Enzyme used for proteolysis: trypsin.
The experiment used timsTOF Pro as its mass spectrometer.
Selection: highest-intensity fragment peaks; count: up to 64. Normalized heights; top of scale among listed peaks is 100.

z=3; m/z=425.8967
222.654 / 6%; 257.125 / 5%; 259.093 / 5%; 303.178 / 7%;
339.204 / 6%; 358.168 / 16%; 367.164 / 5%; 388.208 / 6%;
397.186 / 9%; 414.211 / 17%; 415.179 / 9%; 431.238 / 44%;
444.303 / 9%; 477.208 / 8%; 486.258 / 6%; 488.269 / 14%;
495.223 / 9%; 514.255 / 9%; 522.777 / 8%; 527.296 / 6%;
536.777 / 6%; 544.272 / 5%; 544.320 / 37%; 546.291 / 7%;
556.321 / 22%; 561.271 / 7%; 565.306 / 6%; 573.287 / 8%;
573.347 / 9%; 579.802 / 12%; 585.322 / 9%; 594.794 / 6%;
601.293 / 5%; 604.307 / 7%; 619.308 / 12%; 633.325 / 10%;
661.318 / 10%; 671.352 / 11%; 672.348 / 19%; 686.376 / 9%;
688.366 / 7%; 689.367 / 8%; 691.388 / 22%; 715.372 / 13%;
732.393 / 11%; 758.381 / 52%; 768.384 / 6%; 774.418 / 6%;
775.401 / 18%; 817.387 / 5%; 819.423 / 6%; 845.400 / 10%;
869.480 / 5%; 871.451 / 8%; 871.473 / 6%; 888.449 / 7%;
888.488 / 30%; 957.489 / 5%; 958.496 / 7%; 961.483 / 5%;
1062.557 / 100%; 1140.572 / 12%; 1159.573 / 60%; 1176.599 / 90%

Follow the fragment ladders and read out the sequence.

Given a precursor m/z of 425.8967 and a charge of 3+, the neutral mass equals 1274.668 Da.

y-ion ladder, read starting at the C-terminus, from H2O plus a proton (19.018):
y? 444.303: +425.285 = an unassigned stretch
y? 573.347: +129.044 = E
y? 688.366: +115.019 = D
y? 775.401: +87.035 = S
y? 888.488: +113.087 = L/I
y? 1062.557: +174.069 = a mass that would fit S + S
y? 1176.599: +114.042 = N
From: last y ion; to: whole peptide (MH+); difference: 99.08 = V

Reading, N- to C-terminus: VN(174.069 Da)LSDE(425.285 Da) (unresolved stretches are given as masses). I and L are not distinguished.

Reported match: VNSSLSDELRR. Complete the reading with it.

174.069 = SS (calculated 174.064)
425.285 = LRR (calculated 425.286)
The peptide's calculated mass is 1274.658 Da.

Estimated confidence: 99%
Labelled peaks: y3(2+) 222.654 | y6(2+) 388.208 | y3 444.303 | y8(2+) 488.269 | y9-18(2+) 522.777 | y4-17 556.321 | y4 573.347 | y10-18(2+) 579.802 | y5-17 671.352 | y5 688.366 | y6-17 758.381 | y6 775.401 | y7-17 871.473 | y7 888.488 | y8-17 958.496 | y9 1062.557 | y10-17 1159.573 | y10 1176.599